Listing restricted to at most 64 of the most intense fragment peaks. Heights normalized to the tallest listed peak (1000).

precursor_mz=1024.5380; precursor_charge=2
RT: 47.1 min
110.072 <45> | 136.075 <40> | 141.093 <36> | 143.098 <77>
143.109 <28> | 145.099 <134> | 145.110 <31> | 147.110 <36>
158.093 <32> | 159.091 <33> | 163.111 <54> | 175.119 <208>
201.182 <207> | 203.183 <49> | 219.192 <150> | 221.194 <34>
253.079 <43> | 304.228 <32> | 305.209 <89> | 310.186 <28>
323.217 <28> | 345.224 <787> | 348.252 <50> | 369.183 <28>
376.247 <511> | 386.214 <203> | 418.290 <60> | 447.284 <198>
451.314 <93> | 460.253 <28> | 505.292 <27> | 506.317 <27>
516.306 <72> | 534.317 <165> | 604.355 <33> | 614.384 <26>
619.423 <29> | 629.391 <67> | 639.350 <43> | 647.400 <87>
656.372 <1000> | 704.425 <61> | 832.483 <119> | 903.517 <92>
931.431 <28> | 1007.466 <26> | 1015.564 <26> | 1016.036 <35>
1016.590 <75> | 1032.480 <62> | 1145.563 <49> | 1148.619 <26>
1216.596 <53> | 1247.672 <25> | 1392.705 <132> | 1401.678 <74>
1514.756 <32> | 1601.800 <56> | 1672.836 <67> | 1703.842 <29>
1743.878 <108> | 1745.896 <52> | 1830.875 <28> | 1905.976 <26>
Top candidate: [+304.2054]-AASLGQALTC[+57.0215]DPVDGLR
Confidence: 99%
PTMs: an iTRAQ 8-plex tag on the N-terminus and carbamidomethylation on C10
Chemical formula: C79[13C]7H146N25[15N]O29S
Theoretical neutral mass: 2047.0675 Da
Error: -3.0 ppm
Bond coverage: 13 of 16
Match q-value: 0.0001
Organism: Penaeus vannamei
Order not fixed by the main ion series: C10-D11, P12-V13, G15-L16
Fragment assignments: y1 at 175.119 | y3 at 345.224 | y4 at 460.253 | y6 at 656.372 | y8 at 931.431 | y9 at 1032.480 | y10 at 1145.563 | y11 at 1216.596 | y13 at 1401.678 | y14 at 1514.756 | y15 at 1601.800 | y16 at 1672.836 | b1 at 376.247 | b2 at 447.284 | b3 at 534.317 | b4 at 647.400 | b5 at 704.425 | b6 at 832.483 | b7 at 903.517 | b8 at 1016.590 | b11 at 1392.705 | b14 at 1703.842 | y1-17 at 158.093 | y6-17 at 639.350 | b3-18 at 516.306 | b4-18 at 629.391 | b15-17 at 1743.878 | a1 at 348.252 | a3 at 506.317 | parent-17^2 at 1016.036

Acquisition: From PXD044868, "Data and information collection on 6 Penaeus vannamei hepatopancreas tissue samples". Material from Penaeus vannamei was analysed. The sample: material: hepatopancreas; treatment: white spot syndrome virus infection; time: 12 h post infection. The digesting enzyme was trypsin. Measurements were performed with Q Exactive HF as the instrument.